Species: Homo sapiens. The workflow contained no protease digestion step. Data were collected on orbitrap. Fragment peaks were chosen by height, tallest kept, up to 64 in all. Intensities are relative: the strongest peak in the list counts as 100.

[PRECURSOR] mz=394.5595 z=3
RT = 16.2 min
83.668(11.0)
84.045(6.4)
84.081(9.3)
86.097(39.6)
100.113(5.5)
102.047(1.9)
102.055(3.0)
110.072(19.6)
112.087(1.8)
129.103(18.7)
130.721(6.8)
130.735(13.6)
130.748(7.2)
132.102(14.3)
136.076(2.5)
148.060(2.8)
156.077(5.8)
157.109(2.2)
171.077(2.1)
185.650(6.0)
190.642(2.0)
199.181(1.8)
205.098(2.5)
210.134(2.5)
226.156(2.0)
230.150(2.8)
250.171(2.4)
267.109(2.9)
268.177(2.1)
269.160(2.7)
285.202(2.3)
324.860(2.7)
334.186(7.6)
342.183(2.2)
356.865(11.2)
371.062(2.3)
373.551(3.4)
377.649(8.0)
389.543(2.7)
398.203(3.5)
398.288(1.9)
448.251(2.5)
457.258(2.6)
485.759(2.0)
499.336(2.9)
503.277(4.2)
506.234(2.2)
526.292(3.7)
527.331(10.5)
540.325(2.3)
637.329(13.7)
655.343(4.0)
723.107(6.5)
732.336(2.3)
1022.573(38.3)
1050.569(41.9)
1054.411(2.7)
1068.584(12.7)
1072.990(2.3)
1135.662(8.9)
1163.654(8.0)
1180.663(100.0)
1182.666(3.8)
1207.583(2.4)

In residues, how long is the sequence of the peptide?
A total of 9 residues.

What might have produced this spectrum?
RKLEEKEHL
How sure: 99%

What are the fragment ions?
Imm-E-H2O at 84.045, Imm-K-NH3 at 84.081, Imm-L/I at 86.097, Imm-E at 102.055, Imm-H at 110.072, Imm-R-NH3 at 112.087, y1 at 132.102, b3-H2O^2 at 190.642, b2-NH3 at 268.177, y2 at 269.160, b2 at 285.202, y3 at 398.203, b3 at 398.288, b7-H2O^2 at 448.251, b7^2 at 457.258, a4 at 499.336, y4 at 526.292, b4 at 527.331, y5-H2O at 637.329, y5 at 655.343, a8 at 1022.573, b8 at 1050.569

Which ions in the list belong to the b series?
b2, b3, b4, b7 and b8.

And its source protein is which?
E3 ubiquitin-protein ligase BRE1A (RNF20, Q5VTR2), residues 803 to 811.